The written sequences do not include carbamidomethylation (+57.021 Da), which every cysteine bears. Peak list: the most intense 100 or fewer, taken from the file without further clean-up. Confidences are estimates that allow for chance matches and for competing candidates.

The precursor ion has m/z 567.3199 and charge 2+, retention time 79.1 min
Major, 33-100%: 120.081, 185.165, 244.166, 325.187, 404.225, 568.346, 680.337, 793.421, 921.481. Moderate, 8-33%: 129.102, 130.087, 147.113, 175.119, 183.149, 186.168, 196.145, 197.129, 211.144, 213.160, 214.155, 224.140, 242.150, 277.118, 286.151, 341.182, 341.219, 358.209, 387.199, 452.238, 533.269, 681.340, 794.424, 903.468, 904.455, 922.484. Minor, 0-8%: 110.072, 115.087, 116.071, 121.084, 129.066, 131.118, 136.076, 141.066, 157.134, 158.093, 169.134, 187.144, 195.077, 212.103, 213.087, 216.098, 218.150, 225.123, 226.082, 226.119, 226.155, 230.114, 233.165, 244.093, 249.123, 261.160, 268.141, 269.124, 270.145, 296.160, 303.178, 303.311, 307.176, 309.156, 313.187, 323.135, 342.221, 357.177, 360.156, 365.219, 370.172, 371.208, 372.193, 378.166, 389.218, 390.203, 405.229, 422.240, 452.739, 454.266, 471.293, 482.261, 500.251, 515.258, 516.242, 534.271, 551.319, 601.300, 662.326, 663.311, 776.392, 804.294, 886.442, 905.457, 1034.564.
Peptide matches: {"VIQLFETQR": 0.99}
PTMs: none; Chemical formula: C51H84N14O15; Theoretical neutral mass: 1132.6241 Da; Share of listed intensity explained: 62%; Cleavages seen: 8 of 8; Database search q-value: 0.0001; Species: Mus musculus; Observed mass: 1132.625 Da
Peak annotations:
y(1)	175.12
y(2)	303.18
y(3)	404.23
y(4)	533.27
y(5)	680.34
y(6)	793.42
y(7)	921.48
y(8)	1034.56
b(2)	213.16
b(3)	341.22
y(1)-NH3	158.09
y(2)-NH3	286.15
y(3)-NH3	387.20
y(4)-H2O	515.26
y(4)-NH3	516.24
y(5)-H2O	662.33
y(5)-NH3	663.31
y(6)-NH3	776.39
y(7)-H2O	903.47
y(7)-NH3	904.46
y(7)-H2O(2+)	452.24
a(2)	185.17
internal TQ-H2O	212.10
internal IQ-CO	214.16
internal TQ	230.11
internal LF-CO	233.17
internal IQ	242.15
internal FE-CO	249.12
internal LF	261.16
internal FE	277.12
internal FET-H2O	360.16
internal LFE-H2O	372.19
internal FET	378.17
internal QLF	389.22
internal LFE	390.20
F immonium	120.08
F immonium 13C	121.08
a(2) 13C	186.17
b(3) 13C	342.22
y(3) 13C	405.23
y(7)-H2O(2+) 13C	452.74
y(4) 13C	534.27
y(5) 13C	681.34
y(6) 13C	794.42
y(7)-NH3 13C	905.46
y(7) 13C	922.48

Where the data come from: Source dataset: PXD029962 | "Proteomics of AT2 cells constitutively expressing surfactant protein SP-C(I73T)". Organism(s): Mus musculus. The sample: strain: C57BL/6J; material: isolated lung alveolar type 2 cells; genotype: wild type (WT/CreERT). Proteins were subjected to digestion with trypsin. Acquisition: HCD on Q Exactive HF.